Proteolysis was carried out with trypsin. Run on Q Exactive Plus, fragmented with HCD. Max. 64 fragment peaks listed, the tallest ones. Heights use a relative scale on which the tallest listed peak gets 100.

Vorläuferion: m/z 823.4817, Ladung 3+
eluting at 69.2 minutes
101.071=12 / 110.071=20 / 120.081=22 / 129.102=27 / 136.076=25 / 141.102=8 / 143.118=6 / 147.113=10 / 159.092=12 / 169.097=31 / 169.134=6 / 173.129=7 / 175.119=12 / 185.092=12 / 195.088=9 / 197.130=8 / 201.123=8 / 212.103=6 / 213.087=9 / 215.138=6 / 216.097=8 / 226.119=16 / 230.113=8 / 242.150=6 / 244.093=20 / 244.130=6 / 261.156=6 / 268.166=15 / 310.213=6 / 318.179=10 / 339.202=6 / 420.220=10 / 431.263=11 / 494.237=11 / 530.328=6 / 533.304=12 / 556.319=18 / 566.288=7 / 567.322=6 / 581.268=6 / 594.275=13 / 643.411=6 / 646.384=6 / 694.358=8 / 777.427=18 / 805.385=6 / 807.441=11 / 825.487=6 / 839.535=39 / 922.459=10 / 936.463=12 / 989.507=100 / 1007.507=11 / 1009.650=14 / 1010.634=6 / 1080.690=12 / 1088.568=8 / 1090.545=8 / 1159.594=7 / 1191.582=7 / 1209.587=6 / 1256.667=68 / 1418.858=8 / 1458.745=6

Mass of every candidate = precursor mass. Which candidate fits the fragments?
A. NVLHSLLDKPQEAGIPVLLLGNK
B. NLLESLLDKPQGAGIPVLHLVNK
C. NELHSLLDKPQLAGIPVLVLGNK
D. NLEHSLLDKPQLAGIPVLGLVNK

C
Number of matched b and y ions: 4 for A, 2 for B, 16 for C and 13 for D.

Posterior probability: 99%
Fragment matches: 147.113 -> y1, 261.156 -> y2, 318.179 -> y3, 431.263 -> y4, 530.328 -> y5, 643.411 -> y6, 839.535 -> y8, 1009.650 -> y10, 1080.690 -> y11, 1418.858 -> y14, 244.093 -> b2, 494.237 -> b4, 581.268 -> b5, 694.358 -> b6, 807.441 -> b7, 922.459 -> b8, 129.102 -> y1-H2O, 244.130 -> y2-NH3, 216.097 -> a2, 242.150 -> LAG internal, 268.166 -> GIP internal, 310.213 -> IPV internal, 339.202 -> PQL internal, 101.071 -> imm Q, 110.071 -> imm H